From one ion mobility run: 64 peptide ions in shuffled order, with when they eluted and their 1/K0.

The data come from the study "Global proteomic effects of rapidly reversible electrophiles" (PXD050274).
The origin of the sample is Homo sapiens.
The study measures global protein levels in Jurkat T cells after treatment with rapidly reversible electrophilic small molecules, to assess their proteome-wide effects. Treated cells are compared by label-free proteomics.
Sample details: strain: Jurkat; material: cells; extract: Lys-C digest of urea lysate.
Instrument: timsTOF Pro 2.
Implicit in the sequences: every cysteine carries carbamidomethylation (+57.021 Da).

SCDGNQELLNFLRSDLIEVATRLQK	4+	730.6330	53.1	0.947
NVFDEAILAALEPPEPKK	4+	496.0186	46.1	0.751
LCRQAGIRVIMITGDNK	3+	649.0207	27.7	0.957
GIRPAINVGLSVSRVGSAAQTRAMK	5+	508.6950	29.1	0.856
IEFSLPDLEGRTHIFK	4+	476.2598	39.1	0.758
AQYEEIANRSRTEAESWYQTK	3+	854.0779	29.6	1.009
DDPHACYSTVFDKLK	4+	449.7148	30.6	0.766
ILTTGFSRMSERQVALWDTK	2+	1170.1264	33.9	1.270
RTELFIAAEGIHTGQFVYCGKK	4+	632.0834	32.1	0.920
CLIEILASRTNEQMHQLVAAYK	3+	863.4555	44.1	1.056
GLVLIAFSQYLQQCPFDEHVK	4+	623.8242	48.2	0.843
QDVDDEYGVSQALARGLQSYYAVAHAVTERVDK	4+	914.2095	48.5	1.127
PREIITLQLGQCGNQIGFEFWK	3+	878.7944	45.1	0.987
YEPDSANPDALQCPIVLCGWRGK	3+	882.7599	37.0	0.998
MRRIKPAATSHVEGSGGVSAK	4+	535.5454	14.4	0.872
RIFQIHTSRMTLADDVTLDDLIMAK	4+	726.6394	39.8	0.958
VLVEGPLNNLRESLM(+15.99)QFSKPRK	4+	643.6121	38.6	0.876
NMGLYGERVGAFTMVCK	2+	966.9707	34.3	1.209
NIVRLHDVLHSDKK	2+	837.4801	20.5	1.088
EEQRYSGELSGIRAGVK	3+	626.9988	23.5	0.911
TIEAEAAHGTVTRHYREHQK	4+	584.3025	14.9	0.854
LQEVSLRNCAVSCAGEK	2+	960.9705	24.0	1.163
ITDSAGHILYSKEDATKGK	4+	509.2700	19.5	0.830
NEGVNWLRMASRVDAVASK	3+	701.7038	35.1	0.931
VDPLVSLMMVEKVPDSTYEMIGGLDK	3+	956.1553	51.3	1.171
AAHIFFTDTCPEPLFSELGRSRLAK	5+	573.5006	38.1	0.848
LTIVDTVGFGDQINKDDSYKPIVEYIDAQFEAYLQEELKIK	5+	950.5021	55.9	1.175
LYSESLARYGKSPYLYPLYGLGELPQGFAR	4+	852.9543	43.9	1.098
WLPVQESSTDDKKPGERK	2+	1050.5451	20.3	1.200
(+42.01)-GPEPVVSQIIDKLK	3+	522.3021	36.1	0.802
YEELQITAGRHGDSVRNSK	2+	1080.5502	19.8	1.213
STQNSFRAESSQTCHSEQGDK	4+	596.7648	14.5	0.823
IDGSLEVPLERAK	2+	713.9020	28.6	1.014
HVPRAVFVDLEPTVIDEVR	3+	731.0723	37.5	0.928
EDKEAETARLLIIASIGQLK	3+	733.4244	44.0	1.008
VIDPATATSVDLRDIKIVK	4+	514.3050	35.1	0.824
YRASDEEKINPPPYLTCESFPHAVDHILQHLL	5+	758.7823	45.6	1.017
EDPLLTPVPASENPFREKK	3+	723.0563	32.2	0.908
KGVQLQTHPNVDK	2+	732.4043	16.8	0.999
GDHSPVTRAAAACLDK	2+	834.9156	19.6	1.054
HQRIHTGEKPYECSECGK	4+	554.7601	12.7	0.823
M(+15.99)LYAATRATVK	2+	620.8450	18.7	0.939
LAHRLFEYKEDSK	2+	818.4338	19.9	1.079
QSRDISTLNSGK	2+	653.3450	16.1	0.945
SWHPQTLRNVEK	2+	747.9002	20.5	1.034
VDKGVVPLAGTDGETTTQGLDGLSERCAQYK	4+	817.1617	31.4	1.024
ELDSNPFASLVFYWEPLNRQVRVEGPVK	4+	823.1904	49.7	1.009
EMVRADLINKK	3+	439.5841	20.5	0.739
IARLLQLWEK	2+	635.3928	35.9	0.989
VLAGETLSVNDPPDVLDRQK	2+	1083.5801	32.3	1.233
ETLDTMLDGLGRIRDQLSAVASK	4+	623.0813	46.5	0.875
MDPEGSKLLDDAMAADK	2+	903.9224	32.9	1.112
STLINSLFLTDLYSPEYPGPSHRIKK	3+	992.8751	40.3	0.986
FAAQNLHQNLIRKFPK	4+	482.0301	25.5	0.820
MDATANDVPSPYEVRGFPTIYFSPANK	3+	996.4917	41.6	0.976
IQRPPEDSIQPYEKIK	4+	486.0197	24.3	0.816
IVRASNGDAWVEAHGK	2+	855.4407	20.0	1.061
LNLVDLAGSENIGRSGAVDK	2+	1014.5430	34.8	1.273
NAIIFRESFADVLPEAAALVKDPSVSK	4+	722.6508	45.1	0.989
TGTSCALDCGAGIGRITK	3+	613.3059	25.7	0.886
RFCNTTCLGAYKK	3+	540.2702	19.3	0.843
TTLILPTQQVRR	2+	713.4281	27.3	1.048
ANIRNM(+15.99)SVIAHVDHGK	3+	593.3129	17.2	0.888
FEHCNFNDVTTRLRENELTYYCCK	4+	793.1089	32.3	0.980